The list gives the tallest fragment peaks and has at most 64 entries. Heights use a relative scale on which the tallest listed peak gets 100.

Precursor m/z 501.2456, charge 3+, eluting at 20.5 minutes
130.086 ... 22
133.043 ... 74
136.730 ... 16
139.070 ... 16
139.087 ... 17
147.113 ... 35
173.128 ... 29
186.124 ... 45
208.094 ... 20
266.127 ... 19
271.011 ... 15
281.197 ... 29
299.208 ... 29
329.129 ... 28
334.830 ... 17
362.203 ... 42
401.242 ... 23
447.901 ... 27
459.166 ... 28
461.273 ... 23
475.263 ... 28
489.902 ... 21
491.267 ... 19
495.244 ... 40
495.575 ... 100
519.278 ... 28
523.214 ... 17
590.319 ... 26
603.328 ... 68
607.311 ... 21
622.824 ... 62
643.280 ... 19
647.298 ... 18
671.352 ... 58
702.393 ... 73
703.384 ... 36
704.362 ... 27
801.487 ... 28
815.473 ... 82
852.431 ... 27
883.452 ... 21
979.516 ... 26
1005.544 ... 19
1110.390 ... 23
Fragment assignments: y1 +K at 147.113; y3 +SQ at 362.203; y4 +V at 461.273; y5 +E at 590.319; y6 +N at 704.362; y8 +KF at 979.516; y11 2+ +AGH at 622.824; y12 2+ +P at 671.352; y12 3+ at 447.901; b3 +C(cam)PA at 329.129; b5 +GH at 523.214; y1-NH3 at 130.086; a1 at 133.043; precursor-H2O 3+ at 495.244; precursor-NH3 3+ at 495.575; int. AGH at 266.127
Ranked matches: {"C(cam)PAGHKFNEVSQK": 0.99}
Precursor mass error: +0.4 ppm
Backbone bonds with an ion: 9 of 12
Species: Mus musculus
Apparently also in the isolation window: GKLVQVNSR (2+, m/z 500.80): b2 at 186.124; b3 at 299.208; y4 at 475.263; y6 at 702.393; y7 at 815.473

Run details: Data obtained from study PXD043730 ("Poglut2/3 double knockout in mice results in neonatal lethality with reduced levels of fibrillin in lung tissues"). The sample material stems from Mus musculus. The digesting enzyme was trypsin. Run on Q Exactive, fragmented with HCD.